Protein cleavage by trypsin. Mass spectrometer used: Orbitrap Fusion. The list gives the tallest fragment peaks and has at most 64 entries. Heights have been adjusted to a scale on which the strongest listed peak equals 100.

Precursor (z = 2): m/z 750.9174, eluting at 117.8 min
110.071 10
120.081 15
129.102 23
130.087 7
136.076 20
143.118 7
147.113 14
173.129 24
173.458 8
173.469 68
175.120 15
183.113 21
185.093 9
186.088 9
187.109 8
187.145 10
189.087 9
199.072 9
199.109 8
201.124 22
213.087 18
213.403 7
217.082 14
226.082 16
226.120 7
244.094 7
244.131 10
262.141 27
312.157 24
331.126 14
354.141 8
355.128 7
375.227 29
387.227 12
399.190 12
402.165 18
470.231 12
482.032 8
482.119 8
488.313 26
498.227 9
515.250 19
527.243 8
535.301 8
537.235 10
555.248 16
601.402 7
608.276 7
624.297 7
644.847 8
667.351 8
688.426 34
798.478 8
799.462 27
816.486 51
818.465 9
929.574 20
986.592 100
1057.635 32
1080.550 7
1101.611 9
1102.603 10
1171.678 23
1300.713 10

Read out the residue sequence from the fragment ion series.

With a charge of 2+, the precursor at m/z 750.9174 amounts to 1499.820 Da as a neutral molecule.

Series: y; read from: C-terminus; start: water plus a proton (19.018):
y1 147.113: +128.095 = K
y2 262.141: +115.028 = a gap consistent with D
y3 375.227: +113.086 = L/I
y4 488.313: +113.086 = L/I
y5 601.402: +113.089 = L/I
y6 688.426: +87.024 = S
y7 816.486: +128.060 = Q
y8 929.574: +113.088 = L/I
y9 986.592: +57.018 = G
y10 1057.635: +71.043 = A
y11 1171.678: +114.043 = N
y12 1300.713: +129.035 = E
Last y ion to MH+: 200.11 = maybe L/I + S, or T + V; order not shown

The b series goes from the N-terminus, and its starting value is a proton (1.007):
b2 201.124: +200.117 = maybe L/I + S, or T + V; order not shown
b ion 515.250: +314.126 = maybe Q + W; order not shown

So far the sequence reads <200.117>ENAGLQSLLL<115.028>K, with masses in place of the unread parts. Read L as L or I.

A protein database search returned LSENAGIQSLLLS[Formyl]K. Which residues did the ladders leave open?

200.117 Da is LS, whose residues add up to 200.116.
115.028 Da is S[Formyl], whose residues add up to 115.027.
Its calculated mass is 1499.820 Da, and the precursor gives 1499.820.

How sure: probable, 90%
Assignments:
129.102 → y1-H2O
130.087 → y1-NH3
147.113 → y1
173.129 → a2
183.113 → b2-H2O
186.088 → internal NA
189.087 → internal SE-CO
199.072 → internal SE-H2O
201.124 → b2
217.082 → internal SE
226.082 → internal EN-H2O
244.094 → internal EN
244.131 → y2-H2O
262.141 → y2
312.157 → b3-H2O
331.126 → internal SEN
375.227 → y3
402.165 → internal SENA
488.313 → y4
498.227 → b5-NH3
515.250 → b5
555.248 → b6-NH3
601.402 → y5
667.351 → b7-H2O
688.426 → y6
798.478 → y7-H2O
799.462 → y7-NH3
816.486 → y7
929.574 → y8
986.592 → y9
1057.635 → y10
1171.678 → y11
1300.713 → y12